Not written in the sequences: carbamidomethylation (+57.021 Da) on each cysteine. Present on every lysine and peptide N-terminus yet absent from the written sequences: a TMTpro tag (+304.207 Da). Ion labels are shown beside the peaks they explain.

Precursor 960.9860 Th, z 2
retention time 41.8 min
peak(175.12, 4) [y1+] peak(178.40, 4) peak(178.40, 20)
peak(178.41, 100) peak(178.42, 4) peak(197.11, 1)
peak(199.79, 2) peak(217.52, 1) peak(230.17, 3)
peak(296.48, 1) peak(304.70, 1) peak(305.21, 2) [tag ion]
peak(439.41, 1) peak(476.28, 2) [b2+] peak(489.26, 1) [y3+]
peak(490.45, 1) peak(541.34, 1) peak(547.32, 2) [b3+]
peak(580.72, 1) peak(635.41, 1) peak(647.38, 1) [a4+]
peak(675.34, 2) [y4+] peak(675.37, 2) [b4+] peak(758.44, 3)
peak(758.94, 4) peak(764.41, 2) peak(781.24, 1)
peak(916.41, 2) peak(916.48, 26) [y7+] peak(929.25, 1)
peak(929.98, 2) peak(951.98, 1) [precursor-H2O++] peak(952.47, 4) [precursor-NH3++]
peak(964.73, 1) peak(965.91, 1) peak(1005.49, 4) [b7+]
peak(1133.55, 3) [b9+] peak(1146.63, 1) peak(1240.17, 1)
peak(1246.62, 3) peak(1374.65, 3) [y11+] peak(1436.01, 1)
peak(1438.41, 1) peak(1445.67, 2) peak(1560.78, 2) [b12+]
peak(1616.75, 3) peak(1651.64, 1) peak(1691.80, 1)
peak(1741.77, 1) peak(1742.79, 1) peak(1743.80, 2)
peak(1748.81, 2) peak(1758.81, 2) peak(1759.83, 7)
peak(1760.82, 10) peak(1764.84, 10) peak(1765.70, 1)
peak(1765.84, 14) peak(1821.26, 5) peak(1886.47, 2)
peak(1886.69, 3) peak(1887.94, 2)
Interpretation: GNAQNTDGAIWQWR (confident, 99%)
Modifications: only the fixed ones | Elemental formula: C78[13C]7H126N24[15N]2O25 | Calculated mass: 1919.9563 Da | Backbone bonds with an ion: 9 of 13 | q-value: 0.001 | Species: Homo sapiens | Precursor neutral mass: 1919.957 Da

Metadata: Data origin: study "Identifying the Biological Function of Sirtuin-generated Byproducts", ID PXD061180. The sample was sourced from Homo sapiens. Cleavage enzyme: trypsin. MS/MS on Orbitrap Fusion Lumos, fragmentation by HCD.